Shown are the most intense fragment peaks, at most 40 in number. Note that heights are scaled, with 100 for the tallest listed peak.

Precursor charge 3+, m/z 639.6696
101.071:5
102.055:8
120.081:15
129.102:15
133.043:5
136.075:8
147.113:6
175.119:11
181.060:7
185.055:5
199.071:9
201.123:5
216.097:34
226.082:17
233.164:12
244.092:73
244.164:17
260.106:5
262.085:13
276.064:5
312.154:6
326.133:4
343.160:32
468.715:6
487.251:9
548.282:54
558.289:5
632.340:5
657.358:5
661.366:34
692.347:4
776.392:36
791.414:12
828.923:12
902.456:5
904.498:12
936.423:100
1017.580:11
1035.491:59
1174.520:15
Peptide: LFGQEDTEKIVVAPADGK - 90%
Chemical formula: C85H137N21O29; Calculated monoisotopic mass: 1915.9891 Da; Share of listed intensity explained: 16%; Backbone bonds with an ion: 6 of 17; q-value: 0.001; Protein match: Phosphatidylserine decarboxylase proenzyme (psd, A0A6N2VDZ3); Residues whose order the peaks leave open: G3-V11, P14-G17
Marked peaks:
  101.071 imm Q
  102.055 imm E
  120.081 imm F
  129.102 y1-H2O
  147.113 y1
  233.164 a2
  487.251 y5
  558.289 y6
  657.358 y7
  791.414 b15-NH3²⁺
  828.923 y16²⁺
  902.456 y17²⁺
Another precursor seems to contribute: NEVC[Carbamidomethyl]DLPFER, 2+, precursor 639.79. Ions: y1 175.119, b2 244.092, b3 343.160, y4 548.282, y5 661.366, y6 776.392, y7 936.423, y8 1035.491

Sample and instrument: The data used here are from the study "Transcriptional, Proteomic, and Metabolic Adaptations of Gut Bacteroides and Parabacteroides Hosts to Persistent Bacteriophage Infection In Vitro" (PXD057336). Proteins were digested with trypsin. Instrument and fragmentation method: Orbitrap Exploris 480, HCD.